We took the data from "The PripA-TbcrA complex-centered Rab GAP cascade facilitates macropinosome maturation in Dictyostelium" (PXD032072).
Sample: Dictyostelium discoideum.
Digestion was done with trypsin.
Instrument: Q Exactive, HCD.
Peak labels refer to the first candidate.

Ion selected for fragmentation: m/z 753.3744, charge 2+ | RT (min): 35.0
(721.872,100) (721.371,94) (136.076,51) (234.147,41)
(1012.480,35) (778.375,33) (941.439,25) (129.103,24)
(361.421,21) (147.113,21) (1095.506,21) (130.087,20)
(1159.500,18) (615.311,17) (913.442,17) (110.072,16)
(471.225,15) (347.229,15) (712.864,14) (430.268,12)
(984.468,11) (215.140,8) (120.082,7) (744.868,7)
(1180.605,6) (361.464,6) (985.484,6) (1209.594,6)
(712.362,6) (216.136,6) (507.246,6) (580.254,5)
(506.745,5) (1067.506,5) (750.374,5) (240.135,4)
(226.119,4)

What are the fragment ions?
147.113 y(1) +K, 234.147 y(2) +S, 347.229 y(3) +L, 615.311 b(5), 778.375 b(6) +Y, 941.439 b(7) +Y, 471.225 b(7)++, 1012.480 b(8) +A, 506.745 b(8)++, 1159.500 b(9) +M(ox), 580.254 b(9)++, 129.103 y(1)-H2O, 130.087 y(1)-NH3, 216.136 y(2)-H2O, 430.268 y(4)-CH4SO, 1095.506 b(9)-CH4SO, 913.442 a(7), 721.371 precursor-CH4SO++, 744.868 precursor-NH3++, 136.076 Imm-Y, 507.246 b(8)++ isotope, 721.872 precursor-CH4SO++ isotope

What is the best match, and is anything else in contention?
#1 RSEIEYYAM(ox)LSK - 0.99

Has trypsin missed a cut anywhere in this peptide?
1: after R1.

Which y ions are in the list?
y1, y2 and y3.

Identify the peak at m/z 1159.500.
That's b(9) at m/z 1159.500, in other words the first 9 residues (RSEIEYYAM), charge 1+.

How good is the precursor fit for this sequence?
Taking 753.3689 as the calculated m/z, the error equals +7.3 ppm.